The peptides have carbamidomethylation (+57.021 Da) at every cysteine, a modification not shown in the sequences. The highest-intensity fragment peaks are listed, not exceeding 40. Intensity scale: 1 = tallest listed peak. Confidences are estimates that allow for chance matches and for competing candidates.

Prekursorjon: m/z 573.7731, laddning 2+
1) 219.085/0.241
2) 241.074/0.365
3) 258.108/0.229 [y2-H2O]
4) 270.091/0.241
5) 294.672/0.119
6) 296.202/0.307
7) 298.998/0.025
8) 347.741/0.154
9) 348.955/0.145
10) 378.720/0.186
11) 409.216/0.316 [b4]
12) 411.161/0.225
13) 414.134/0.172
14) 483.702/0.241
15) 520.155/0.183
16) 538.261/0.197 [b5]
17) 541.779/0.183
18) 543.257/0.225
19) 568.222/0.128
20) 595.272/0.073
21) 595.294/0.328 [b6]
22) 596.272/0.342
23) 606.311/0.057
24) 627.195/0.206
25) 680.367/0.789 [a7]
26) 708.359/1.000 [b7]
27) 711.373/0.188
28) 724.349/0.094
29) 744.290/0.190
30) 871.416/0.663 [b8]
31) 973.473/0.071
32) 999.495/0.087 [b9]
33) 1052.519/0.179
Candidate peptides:
- SAHIEGLYQE - very strong
PTMs: none | Calculated mass: 1145.5353 Da | Explained intensity: 44% | Cleavages seen: 6 of 9 | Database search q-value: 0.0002 | From protein: Lipid droplet assembly factor 1 (LDAF1, E1BFE0) | Position in protein: 185-194 | Precursor neutral mass: 1145.532 Da

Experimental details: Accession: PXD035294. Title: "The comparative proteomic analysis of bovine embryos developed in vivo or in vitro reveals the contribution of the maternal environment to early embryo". Organism: Bos taurus. Pools of 4 embryos lysed and digested with trypsin/LysC using the PreOmics iST kit; one embryo equivalent loaded on an Aurora C18 column, 120 min nanoElute gradient, timsTOF Pro PASEF DDA, spectral-count label-free quantification. Sample details: material: pool of 4 embryos; time: 4-6 cell stage. Proteolysis: trypsin. The instrument in this experiment was timsTOF.